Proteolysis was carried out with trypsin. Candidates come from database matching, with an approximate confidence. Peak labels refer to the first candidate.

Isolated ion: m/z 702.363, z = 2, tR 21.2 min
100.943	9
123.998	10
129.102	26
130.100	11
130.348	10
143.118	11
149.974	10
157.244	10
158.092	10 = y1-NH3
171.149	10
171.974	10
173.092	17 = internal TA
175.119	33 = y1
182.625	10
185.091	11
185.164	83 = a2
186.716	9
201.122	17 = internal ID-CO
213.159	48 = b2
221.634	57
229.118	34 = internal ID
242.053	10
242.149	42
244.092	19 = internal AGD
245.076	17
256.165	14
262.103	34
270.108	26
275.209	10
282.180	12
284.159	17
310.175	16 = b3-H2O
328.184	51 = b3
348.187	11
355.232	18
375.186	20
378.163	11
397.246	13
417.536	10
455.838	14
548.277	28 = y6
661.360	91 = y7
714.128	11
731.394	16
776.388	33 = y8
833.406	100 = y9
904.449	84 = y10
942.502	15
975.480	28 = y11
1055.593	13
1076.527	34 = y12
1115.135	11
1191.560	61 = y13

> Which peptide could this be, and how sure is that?
1) VIDTAAGDLGSSAAR [near certain, 99%]

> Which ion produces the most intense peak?
m/z 833.406 is due to y9, that is, the last 9 residues (GDLGSSAAR), charge 1+.

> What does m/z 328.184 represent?
The ion at m/z 328.184 is b3, corresponding to the first 3 residues (VID), charge 1+.

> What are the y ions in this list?
y1, y6, y7, y8, y9, y10, y11, y12 and y13.

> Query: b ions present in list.
b2 and b3.